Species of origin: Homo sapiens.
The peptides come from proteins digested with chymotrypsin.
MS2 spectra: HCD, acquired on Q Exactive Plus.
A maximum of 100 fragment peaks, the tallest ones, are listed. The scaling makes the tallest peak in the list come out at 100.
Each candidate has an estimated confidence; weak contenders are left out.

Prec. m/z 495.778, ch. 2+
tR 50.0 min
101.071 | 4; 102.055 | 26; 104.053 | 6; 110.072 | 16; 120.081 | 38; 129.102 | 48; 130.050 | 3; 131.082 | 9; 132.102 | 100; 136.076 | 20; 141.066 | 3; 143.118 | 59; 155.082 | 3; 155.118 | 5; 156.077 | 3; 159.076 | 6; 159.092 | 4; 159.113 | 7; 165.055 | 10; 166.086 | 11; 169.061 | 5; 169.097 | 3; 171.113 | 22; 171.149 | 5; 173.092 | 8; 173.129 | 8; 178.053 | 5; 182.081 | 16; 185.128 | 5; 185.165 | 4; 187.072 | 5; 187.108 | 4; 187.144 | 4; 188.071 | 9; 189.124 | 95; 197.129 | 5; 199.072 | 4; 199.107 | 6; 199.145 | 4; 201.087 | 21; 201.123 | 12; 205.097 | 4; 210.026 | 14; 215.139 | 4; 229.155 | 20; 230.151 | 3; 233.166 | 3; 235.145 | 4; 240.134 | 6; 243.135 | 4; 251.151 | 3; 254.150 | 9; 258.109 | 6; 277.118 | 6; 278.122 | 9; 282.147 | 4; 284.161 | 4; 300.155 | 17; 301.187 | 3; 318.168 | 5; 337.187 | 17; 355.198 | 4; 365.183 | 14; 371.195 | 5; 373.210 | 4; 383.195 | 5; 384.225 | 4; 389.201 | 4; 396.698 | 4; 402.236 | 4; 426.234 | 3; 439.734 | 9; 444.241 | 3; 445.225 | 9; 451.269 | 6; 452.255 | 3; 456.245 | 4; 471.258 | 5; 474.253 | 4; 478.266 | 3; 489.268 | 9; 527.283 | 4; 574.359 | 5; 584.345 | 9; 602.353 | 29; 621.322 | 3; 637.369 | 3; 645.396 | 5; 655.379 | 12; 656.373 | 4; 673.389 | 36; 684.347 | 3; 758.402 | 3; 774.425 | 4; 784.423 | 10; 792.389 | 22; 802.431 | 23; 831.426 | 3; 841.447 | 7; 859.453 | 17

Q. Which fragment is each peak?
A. {"y1 +L": 132.10, "y2 +G": 189.12, "y3 +E": 318.17, "y4 +A": 389.20, "b2 +KT": 230.15, "b3 +A": 301.19, "b4 +T": 402.24, "b5 +S": 489.27, "b6 +L": 602.35, "b7 +A": 673.39, "b8 +E": 802.43, "b9 +G": 859.45, "y2-H2O": 171.11, "y3-H2O": 300.16, "y4-H2O": 371.20, "b3-NH3": 284.16, "b4-H2O": 384.23, "b5-H2O": 471.26, "b6-H2O": 584.35, "b7-H2O": 655.38, "b8-H2O": 784.42, "b9-H2O": 841.45, "a6": 574.36, "a7": 645.40, "internal AEG": 258.11, "internal ATSL": 373.21, "E immonium": 102.06}

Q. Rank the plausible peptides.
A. KTATSLAEGL [99%]